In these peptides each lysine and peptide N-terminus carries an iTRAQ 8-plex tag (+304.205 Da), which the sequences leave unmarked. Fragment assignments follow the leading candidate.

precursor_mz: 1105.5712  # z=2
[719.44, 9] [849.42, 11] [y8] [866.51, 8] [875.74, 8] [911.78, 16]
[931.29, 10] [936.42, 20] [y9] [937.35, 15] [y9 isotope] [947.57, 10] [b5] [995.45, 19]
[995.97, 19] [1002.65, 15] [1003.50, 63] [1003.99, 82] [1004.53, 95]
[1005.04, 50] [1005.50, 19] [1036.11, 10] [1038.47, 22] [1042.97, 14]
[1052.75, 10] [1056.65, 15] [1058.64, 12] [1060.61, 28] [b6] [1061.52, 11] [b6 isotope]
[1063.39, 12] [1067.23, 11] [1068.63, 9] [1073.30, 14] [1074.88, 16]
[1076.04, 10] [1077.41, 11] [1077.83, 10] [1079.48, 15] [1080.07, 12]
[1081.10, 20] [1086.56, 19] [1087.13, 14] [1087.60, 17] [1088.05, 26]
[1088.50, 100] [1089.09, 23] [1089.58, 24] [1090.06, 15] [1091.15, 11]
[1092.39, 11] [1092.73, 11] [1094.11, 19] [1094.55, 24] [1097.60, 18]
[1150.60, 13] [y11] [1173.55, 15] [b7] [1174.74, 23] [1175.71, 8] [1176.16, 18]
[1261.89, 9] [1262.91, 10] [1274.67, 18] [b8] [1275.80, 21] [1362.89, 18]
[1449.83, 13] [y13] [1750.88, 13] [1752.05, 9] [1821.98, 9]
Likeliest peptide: INTQWLLTSGTTEANAW (0.85); other (0.15)
Modified residues: only the fixed ones
Molecular formula: C92[13C]7H152N25[15N]O31
Precursor mass error: -2.0 ppm
Explained intensity: 12%
Backbone bonds with an ion: 6 of 16
Protein match: Streptavidin (P22629)
Organism: Streptomyces avidinii
Precursor neutral mass: 2209.128 Da

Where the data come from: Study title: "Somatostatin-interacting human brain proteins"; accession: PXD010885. Species of origin: Homo sapiens. Sample conditions: material: brain frontal lobe extract; clinical group: non-dementia postmortem; extract: streptavidin affinity capture eluate with biotinylated somatostatin peptide baits; mixed baits: SST28, SST14, SST14Δ7–10 control. The enzyme used for digestion was trypsin. The spectra come from Orbitrap Fusion ETD, and fragmentation was by CID. Fragment tolerance: 0.5 m/z.